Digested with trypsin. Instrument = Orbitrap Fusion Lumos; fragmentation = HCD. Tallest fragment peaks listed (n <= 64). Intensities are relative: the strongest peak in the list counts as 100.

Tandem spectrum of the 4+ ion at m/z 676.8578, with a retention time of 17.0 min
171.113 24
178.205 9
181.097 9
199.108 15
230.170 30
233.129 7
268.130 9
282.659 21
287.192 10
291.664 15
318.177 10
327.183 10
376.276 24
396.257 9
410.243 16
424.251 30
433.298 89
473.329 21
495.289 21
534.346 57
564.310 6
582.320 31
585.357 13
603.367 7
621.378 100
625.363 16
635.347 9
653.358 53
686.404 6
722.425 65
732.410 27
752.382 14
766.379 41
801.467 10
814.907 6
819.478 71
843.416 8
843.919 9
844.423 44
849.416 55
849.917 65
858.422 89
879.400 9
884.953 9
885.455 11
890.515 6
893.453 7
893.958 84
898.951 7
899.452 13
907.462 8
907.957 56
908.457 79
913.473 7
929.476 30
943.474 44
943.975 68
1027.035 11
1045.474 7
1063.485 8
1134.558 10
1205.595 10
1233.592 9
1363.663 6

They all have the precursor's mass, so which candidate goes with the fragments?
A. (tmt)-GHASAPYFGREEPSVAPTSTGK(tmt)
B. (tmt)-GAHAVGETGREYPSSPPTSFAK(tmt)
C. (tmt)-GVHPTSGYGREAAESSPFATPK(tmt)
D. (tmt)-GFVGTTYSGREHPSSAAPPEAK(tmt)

A.

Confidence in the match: 0.99
Peaks accounted for:
171.113,internal VA
181.097,internal PT-H2O
199.108,internal PT
230.170,cleaved tag
282.659,b4-H2O++
287.192,b1
291.664,b4++
318.177,b5-H2O++
327.183,b5++
376.276,y1
396.257,a2
410.243,y6++
424.251,b2
433.298,y2
495.289,b3
534.346,y3
564.310,b4-H2O
582.320,b4
603.367,y4-H2O
621.378,y4
625.363,a5
635.347,b5-H2O
653.358,b5
722.425,y5
766.379,b12++
801.467,y6-H2O
814.907,b13++
819.478,y6
849.416,b14-H2O++
849.917,b14-H2O++ M+1
858.422,b14++
890.515,y7
898.951,b15-H2O++
899.452,b15-H2O++ M+1
907.957,b15++
908.457,b15++ M+1
913.473,b7
943.474,b16++
943.975,b16++ M+1